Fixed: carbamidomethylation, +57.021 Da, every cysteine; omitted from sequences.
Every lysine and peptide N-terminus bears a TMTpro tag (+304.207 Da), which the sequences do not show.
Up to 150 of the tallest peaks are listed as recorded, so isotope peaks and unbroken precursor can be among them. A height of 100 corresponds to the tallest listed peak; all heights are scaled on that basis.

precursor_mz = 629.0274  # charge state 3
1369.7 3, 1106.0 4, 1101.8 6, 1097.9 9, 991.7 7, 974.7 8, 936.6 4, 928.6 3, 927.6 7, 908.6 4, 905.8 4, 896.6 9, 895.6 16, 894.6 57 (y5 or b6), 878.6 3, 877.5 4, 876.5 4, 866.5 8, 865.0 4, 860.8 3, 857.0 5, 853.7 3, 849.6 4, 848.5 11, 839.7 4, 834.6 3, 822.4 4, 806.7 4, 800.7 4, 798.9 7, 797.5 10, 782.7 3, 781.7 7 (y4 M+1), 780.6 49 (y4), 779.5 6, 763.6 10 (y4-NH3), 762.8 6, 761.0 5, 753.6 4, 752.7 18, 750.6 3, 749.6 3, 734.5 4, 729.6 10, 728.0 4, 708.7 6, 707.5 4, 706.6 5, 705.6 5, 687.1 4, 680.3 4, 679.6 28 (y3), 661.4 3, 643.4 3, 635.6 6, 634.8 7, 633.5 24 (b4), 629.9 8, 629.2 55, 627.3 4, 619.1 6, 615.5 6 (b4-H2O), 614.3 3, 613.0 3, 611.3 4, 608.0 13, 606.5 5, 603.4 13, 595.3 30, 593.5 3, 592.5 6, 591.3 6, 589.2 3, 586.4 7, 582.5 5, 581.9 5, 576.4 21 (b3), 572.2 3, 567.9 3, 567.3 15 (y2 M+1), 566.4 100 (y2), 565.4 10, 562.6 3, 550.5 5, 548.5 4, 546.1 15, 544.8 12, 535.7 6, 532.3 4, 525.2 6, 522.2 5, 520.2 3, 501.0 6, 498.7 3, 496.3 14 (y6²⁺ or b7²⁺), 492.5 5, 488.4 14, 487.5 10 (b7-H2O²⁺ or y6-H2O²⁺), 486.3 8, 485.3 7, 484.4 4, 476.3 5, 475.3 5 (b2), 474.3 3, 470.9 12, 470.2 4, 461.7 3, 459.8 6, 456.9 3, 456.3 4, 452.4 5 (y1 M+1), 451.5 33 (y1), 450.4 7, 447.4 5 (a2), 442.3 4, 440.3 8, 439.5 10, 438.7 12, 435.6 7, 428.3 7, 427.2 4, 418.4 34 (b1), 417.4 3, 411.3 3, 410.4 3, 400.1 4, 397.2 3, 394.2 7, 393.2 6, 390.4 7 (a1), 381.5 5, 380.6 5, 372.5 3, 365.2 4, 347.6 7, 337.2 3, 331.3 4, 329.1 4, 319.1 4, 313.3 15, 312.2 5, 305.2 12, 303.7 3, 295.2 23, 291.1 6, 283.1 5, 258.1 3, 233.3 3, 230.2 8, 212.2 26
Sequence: LGTGFNPNTLDK [99%]
Modified residues: only the fixed ones
Chemical formula: C72[13C]14H139N17[15N]4O25
Error: +0.1 ppm
Explained intensity: 33%
Protein: Dedicator of cytokinesis protein 7 (DOCK7, Q96N67)
Location: 134-145
Protein's organism: Homo sapiens
Observed mass: 1884.060 Da
Order not shown by the fragments: F5-N8

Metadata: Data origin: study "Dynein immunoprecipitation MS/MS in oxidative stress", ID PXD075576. Organism: Homo sapiens. Proteins were digested with trypsin. Fragmentation by HCD; spectra measured on Orbitrap Eclipse. Fragment tolerance: 0.5 m/z.